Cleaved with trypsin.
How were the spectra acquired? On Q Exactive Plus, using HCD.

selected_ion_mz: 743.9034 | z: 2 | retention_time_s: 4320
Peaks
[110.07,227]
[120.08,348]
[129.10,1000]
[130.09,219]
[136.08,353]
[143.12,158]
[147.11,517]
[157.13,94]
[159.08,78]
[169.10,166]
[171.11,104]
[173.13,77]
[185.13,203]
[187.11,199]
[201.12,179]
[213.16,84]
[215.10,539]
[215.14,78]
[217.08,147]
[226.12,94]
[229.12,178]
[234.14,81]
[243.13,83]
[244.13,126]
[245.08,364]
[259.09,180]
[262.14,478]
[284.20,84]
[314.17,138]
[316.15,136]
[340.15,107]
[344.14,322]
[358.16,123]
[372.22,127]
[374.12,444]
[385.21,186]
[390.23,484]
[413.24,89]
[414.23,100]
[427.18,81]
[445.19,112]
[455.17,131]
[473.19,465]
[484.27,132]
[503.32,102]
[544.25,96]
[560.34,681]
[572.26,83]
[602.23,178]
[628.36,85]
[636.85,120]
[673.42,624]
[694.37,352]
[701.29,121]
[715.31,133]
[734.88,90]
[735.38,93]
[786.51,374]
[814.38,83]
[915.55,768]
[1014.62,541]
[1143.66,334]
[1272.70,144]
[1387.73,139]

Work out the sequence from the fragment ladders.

The precursor at m/z 743.9034, charge 2+, has a neutral mass of 1485.792 Da.

Starting from water plus a proton (19.018), the y series reads from the C-terminus:
y1 147.11: +128.09 = K
y2 262.14: +115.03 = D
y3 390.23: +128.09 = K
y4 503.32: +113.09 = L/I
y5 560.34: +57.02 = G
y6 673.42: +113.08 = L/I
y7 786.51: +113.09 = L/I
y8 915.55: +129.04 = E
y9 1014.62: +99.07 = V
y10 1143.66: +129.04 = E
y11 1272.70: +129.04 = E
y12 1387.73: +115.03 = possibly D
Between the last y ion and the whole peptide (MH+): 99.07 = V

b series, reading in from the N-terminus, initial value a proton (1.007):
b2 215.10: +214.09 = possibly D + V
b3 344.14: +129.04 = E
b4 473.19: +129.05 = E
b5 572.26: +99.07 = V
b6 701.29: +129.03 = E
b7 814.38: +113.09 = L/I

That gives V[115.03 Da]EEVELLGLKDK; these steps do not settle the rest. L = Leu or Ile.

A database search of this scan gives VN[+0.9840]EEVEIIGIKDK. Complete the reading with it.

- N[+0.9840]: calculated 115.027, observed 115.03
Its calculated mass is 1485.793 Da, and the precursor gives 1485.792.

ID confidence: almost certain
Peak annotations: 129.10 = y1-H2O, 130.09 = y1-NH3, 143.12 = internal-IG-CO, 147.11 = y1, 171.11 = internal-IG, 187.11 = a2, 201.12 = internal-EV-CO, 215.10 = b2, 215.14 = internal-EI-CO, 217.08 = internal-N[+0.9840]E-CO, 229.12 = internal-EV, 243.13 = internal-EI, 244.13 = y2-H2O, 245.08 = internal-N[+0.9840]E, 259.09 = internal-EE, 262.14 = y2, 284.20 = internal-IIG, 316.15 = a3, 340.15 = internal-EEV-H2O, 344.14 = b3, 358.16 = internal-EEV, 372.22 = y3-H2O, 374.12 = internal-N[+0.9840]EE, 390.23 = y3, 413.24 = internal-EIIG, 414.23 = internal-GIKD, 445.19 = a4, 455.17 = b4-H2O, 473.19 = b4, 503.32 = y4, 560.34 = y5, 572.26 = b5, 636.85 = y11^2, 673.42 = y6, 694.37 = y12^2, 701.29 = b6, 735.38 = precursor-NH3^2, 786.51 = y7, 814.38 = b7, 915.55 = y8, 1014.62 = y9, 1143.66 = y10, 1272.70 = y11, 1387.73 = y12